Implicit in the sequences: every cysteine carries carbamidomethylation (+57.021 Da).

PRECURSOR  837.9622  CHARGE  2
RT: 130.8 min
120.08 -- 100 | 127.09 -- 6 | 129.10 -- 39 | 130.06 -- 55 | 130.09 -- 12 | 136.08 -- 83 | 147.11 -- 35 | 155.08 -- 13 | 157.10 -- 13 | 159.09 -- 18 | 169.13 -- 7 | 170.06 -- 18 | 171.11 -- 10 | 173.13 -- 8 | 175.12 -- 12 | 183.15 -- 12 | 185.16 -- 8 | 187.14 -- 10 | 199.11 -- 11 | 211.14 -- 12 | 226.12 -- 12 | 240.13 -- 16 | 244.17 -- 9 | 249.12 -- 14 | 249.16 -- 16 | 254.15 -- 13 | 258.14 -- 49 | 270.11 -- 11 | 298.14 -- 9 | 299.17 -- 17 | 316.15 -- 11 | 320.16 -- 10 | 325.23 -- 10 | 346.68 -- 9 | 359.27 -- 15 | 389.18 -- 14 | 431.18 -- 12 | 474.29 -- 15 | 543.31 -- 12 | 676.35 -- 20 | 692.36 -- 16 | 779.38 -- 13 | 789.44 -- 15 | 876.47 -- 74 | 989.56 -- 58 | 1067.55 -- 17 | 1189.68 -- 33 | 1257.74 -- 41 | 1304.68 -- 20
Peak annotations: 147.11 y1 | 359.27 y3 | 474.29 y4 | 676.35 y6 | 789.44 y7 | 876.47 y8 | 989.56 y9 | 1189.68 y11 | 1304.68 y12 | 157.10 b2 | 258.14 b3 | 130.09 y1-NH3 | 543.31 y10-NH3(2+) | 240.13 b3-H2O | 129.10 a2 | 298.14 internal-LDS-H2O | 316.15 internal-LDS | 431.18 internal-LSDD
Interpretation: VGTLDSLLSLSDDLVK (confidence 99%)
Modifications: none | Matched intensity: 43% | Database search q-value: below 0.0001 | Source protein: V-type proton ATPase subunit C (LOC100803728, K7MHE5) | Location: 46-61 | Species: Glycine max | Measured neutral mass: 1673.910 Da

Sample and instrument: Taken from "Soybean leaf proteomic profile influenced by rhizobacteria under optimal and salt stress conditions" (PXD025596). Organism(s): Glycine max. The sample: material: leaf; setting: growth chamber, vermiculite; time: 28 days after planting. Peptides were generated by digestion with trypsin. Instrument | Q Exactive HF.